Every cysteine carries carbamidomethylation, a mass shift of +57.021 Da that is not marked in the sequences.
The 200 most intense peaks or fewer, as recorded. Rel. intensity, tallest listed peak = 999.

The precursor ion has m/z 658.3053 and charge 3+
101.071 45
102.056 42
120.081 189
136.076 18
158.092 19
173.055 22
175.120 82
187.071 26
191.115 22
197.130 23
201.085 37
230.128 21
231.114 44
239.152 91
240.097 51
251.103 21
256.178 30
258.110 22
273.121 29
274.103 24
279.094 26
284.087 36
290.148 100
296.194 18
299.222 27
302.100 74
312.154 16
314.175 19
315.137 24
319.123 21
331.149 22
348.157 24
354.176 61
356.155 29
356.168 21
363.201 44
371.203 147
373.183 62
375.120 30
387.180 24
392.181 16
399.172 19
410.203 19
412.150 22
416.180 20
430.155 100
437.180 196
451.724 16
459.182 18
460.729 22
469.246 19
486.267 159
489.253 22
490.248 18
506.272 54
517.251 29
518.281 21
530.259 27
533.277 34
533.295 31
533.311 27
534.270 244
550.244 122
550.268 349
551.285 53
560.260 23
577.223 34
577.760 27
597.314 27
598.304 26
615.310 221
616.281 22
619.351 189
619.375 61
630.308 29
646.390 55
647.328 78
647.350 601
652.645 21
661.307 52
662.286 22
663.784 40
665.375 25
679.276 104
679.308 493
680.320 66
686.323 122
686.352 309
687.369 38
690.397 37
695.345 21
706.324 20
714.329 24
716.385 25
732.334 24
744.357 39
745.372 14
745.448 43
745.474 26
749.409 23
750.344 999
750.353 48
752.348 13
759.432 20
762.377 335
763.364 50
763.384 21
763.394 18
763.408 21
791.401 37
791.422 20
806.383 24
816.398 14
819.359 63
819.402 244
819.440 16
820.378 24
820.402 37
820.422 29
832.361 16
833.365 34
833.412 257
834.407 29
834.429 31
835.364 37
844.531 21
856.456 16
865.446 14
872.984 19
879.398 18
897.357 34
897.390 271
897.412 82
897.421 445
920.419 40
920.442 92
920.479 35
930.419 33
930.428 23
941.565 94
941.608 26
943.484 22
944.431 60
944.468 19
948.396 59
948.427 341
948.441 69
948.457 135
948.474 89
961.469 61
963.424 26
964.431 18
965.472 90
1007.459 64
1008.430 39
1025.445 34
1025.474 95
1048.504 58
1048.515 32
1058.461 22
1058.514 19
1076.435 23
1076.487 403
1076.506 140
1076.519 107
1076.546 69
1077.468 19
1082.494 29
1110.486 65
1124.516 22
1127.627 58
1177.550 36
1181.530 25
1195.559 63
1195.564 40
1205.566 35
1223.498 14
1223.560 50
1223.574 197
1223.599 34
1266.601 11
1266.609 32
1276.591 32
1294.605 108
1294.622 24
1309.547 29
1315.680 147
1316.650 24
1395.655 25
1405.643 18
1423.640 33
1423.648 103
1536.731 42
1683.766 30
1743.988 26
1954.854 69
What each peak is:
y_1 +R: 175.120
y_2 +D: 290.148
y_3 +M(+15.99): 437.180
y_4 +L: 550.268
y_5 +E: 679.308
y_6 +A: 750.344
y_7 +F: 897.412
y_8 +Q: 1025.474
y_9^2 +E: 577.760
y_11^2 +N(+0.98)G: 663.784
b_2 +VR: 256.178
b_3 +D: 371.203
b_4 +Y: 534.270
b_5 +I: 647.350
b_6 +N(+0.98): 762.377
b_7 +G: 819.402
b_7^2: 410.203
b_8 +E: 948.441
b_9 +Q: 1076.506
b_10 +F: 1223.574
b_11 +A: 1294.605
b_12 +E: 1423.648
b_13 +L: 1536.731
b_14 +M(+15.99): 1683.766
y_1-NH3: 158.092
y_2-NH3: 273.121
y_4-CH4SO: 486.267
y_5-CH4SO: 615.310
y_5-NH3: 662.286
y_5-H2O^2: 331.149
y_6-CH4SO: 686.352
y_6-H2O: 732.334
y_7-CH4SO: 833.412
y_7-H2O: 879.398
y_8-CH4SO: 961.469
y_8-H2O: 1007.459
y_11-NH3: 1309.547
b_2-NH3: 239.152
b_2-NH3^2: 120.081
b_3-NH3: 354.176
b_6-NH3^2: 373.183
b_8-H2O: 930.428
b_10-H2O: 1205.566
b_11-H2O: 1276.591
b_12-H2O: 1405.643
a_4: 506.272
a_5: 619.351
a_7: 791.401
a_8: 920.442
a_9: 1048.504
a_10: 1195.564
a_11: 1266.609
a_12: 1395.655
internal N(+0.98)G: 173.055
internal GE: 187.071
internal AE: 201.085
internal EQ-H2O: 240.097
internal DY-CO: 251.103
internal EQ: 258.110
internal DY: 279.094
internal N(+0.98)GE-H2O: 284.087
internal N(+0.98)GE: 302.100
internal AEL: 314.175
internal FAE: 348.157
internal DYI: 392.181
internal N(+0.98)GEQ: 430.155
Imm-Q: 101.071
Imm-E: 102.056
Imm-Y: 136.076
y_5 isotope: 680.320
b_6 isotope: 763.384
b_7 isotope: 820.402
y_7-CH4SO isotope: 834.407
y_7-CH4SO isotope: 834.429
Call: VRDYIN(+0.98)GEQFAELM(+15.99)DR 0.99
Theoretical neutral mass: 1971.8996 Da
Share of listed intensity explained: 58%
Cleavages seen: 14 of 15
Measured neutral mass: 1971.894 Da
Order not shown by the fragments: V1-R2

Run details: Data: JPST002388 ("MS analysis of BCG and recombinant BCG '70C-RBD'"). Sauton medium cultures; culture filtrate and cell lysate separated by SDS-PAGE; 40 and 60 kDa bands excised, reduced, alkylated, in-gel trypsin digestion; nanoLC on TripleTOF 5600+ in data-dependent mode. Sample conditions: organism: Mycobacterium bovis BCG; medium: Sauton medium; extract: SDS-PAGE gel band, in-gel trypsin digest. Cleavage enzyme: trypsin. Instrument for these spectra: TripleTOF 5600.